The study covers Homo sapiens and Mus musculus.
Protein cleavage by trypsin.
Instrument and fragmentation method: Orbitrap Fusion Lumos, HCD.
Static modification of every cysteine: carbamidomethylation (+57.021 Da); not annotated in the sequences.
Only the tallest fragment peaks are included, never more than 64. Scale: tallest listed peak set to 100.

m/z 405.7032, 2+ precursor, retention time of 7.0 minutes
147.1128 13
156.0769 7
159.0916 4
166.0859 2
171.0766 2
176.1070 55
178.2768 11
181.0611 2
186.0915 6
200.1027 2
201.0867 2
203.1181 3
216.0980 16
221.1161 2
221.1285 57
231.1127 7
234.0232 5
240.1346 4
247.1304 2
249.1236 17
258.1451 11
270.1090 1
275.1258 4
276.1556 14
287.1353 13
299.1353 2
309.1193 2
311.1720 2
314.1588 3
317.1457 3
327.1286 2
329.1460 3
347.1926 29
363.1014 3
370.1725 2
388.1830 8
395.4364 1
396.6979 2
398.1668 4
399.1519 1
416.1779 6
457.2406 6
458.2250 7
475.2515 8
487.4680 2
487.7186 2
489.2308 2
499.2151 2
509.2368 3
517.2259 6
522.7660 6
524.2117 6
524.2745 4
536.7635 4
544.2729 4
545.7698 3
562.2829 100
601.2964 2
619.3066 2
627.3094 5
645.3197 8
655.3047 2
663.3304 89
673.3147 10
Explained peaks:
147.1128: y1
200.1027: int. QA
201.0867: int. AE
216.0980: int. SQ
221.1285: a2
231.1127: b2-H2O
249.1236: b2
258.1451: y2-H2O
276.1556: y2
287.1353: int. SQA
299.1353: int. TSQ-H2O
317.1457: int. TSQ
329.1460: int. QAE
347.1926: y3
388.1830: int. TSQA
396.6979: parent-H2O^2
416.1779: int. SQAE
457.2406: y4-H2O
458.2250: y4-NH3
475.2515: y4
544.2729: y5-H2O
562.2829: y5
645.3197: y6-H2O
663.3304: y6
Rank 1: FTSQAEK
Chance of being right: 0.99
Error: -0.1 ppm; Explained intensity: 69%; Bond coverage: 6 of 6; Protein: Claspin (CLSPN, Q9HAW4); Taxon: Homo sapiens; Observed mass: 809.392 Da